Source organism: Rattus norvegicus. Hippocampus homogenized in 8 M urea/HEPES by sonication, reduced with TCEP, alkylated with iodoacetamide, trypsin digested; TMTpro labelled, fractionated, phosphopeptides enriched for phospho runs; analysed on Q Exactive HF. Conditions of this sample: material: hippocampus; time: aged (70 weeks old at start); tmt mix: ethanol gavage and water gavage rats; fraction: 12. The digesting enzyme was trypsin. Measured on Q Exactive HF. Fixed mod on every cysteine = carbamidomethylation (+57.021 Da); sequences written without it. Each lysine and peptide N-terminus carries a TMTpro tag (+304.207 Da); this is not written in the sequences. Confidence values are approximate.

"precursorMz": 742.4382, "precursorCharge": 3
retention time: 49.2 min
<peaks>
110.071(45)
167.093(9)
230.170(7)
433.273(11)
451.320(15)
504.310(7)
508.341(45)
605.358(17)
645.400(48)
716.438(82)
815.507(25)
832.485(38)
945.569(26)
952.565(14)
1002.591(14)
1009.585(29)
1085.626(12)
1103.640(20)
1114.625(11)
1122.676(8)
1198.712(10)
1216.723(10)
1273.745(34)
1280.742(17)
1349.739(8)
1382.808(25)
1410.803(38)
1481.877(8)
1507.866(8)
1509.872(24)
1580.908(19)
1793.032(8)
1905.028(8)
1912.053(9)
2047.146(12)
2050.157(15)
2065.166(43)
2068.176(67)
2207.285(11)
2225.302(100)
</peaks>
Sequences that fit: {"QATINIGTIGHVAHGK": 0.99}
Formula: C86[13C]14H167N25[15N]4O27 | Theoretical neutral mass: 2224.2937 Da | Mass error: -0.4 ppm | Matched intensity: 79% | Stretches of unproven order: none
Peaks accounted for: 451.320: y1, 508.341: y2, 645.400: y3, 716.438: y4, 815.507: y5, 952.565: y6, 1009.585: y7, 1122.676: y8, 1280.742: y10, 1507.866: y12, 1793.032: y15, 433.273: b1, 504.310: b2, 605.358: b3, 832.485: b5, 945.569: b6, 1002.591: b7, 1103.640: b8, 1216.723: b9, 1273.745: b10, 1410.803: b11, 1509.872: b12, 1580.908: b13, 1085.626: b8-H2O, 1198.712: b9-H2O, 1382.808: a11, 1481.877: a12, 2225.302: prec, 110.071: immonium H